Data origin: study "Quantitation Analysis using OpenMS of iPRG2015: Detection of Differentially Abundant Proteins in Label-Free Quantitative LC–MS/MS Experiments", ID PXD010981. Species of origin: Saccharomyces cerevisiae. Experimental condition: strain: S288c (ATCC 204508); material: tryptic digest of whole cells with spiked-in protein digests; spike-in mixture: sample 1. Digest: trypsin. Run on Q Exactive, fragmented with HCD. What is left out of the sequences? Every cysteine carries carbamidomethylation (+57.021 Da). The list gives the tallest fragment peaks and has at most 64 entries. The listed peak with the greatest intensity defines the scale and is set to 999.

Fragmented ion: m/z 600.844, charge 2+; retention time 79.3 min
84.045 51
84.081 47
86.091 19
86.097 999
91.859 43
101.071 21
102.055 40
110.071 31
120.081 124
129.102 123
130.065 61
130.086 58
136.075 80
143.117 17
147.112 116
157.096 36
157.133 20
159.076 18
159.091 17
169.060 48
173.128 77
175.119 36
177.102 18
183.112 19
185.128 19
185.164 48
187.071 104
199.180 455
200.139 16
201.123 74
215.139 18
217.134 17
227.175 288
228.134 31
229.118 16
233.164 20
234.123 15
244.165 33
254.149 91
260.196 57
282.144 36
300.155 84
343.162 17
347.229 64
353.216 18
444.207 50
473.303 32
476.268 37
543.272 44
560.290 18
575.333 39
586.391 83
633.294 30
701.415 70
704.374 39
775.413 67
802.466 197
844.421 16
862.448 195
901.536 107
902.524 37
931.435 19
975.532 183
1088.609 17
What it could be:
- EGIVTDLNVLK [99%]
Modifications: none
Calculated monoisotopic mass: 1199.6762 Da
Explained intensity: 52%
Backbone bonds with an ion: 8 of 10
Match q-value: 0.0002
Protein match: Inner membrane assembly complex subunit 22 (INA22, P40576)
Protein's organism: Saccharomyces cerevisiae
Neutral mass: 1199.673 Da
Explained peaks: 86.097 immonium L/I; 802.466 y7; 129.102 y1-H2O; 147.112 y1; 901.536 y8; 187.071 b2; 300.155 b3; 586.391 y5; 173.128 int(VT-CO); 201.123 int(VT); 701.415 y6; 130.086 y1-NH3; 260.196 y2; 84.045 immonium E-H2O; 444.207 int(TDLN); 169.060 b2-H2O; 84.081 immonium K-NH3; 102.055 a1; 282.144 b3-H2O; 473.303 y4; 228.134 int(LN); 183.112 int(VT-H2O); 159.076 a2; 343.162 int(DLN); 229.118 int(DL); 200.139 int(LN-CO)